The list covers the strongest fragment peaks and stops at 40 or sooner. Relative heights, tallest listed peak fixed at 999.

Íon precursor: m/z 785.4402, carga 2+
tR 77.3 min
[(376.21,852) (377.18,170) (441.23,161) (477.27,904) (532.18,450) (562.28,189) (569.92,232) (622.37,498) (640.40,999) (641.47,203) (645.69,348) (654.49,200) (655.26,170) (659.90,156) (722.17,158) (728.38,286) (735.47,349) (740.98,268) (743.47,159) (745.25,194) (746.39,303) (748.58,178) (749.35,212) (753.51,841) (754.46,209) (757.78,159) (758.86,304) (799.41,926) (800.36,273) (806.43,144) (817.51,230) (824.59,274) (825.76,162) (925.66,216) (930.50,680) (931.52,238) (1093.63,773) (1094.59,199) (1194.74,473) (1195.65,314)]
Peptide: [+42.0106]-AAFEALTALYTK[+229.1629]
Reliability: high, 99%
Alternatives: none in contention
Molecular formula: C71[13C]4H117N14[15N]O21
Mass error: +0.3 ppm
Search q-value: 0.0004
Protein's organism: Pelagomonas calceolata
Peak labels:
y1+ 376.21
y1+ M+1 377.18
y2+ 477.27
b5+ 532.18
y3+ 640.40
y3+ M+1 641.47
b7-H2O+ 728.38
b7+ 746.39
y4+ 753.51
y4+ M+1 754.46
b8-H2O+ 799.41
b8-H2O+ M+1 800.36
y5-H2O+ 806.43
b8+ 817.51
y5+ 824.59
y5+ M+1 825.76
y6+ 925.66
b9+ 930.50
b9+ M+1 931.52
b10+ 1093.63
b10+ M+1 1094.59
b11+ 1194.74
b11+ M+1 1195.65

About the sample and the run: The biological source of the sample is Pelagomonas calceolata. The study examines how the marine pelagophyte Pelagomonas calceolata acclimates to combined iron and light limitation. Cultures grown at high or low light and iron replete, deplete, or iron-resupplied were sampled at day and night for TMT-labelled proteomics, pooled into five TMT 10-plex sets with internal reference channels and fractionated by high-pH chromatography. Recorded for this sample: strain: CCMP1756; material: cells; medium: Aquil synthetic seawater; mixed conditions: iron replete, deplete and resupply at high and low light, day and night, plus pooled reference; fraction: 9. Enzyme: trypsin. Fragmentation: CID; instrument: LTQ Orbitrap Velos. Expect fragment mass errors of up to 0.5 m/z.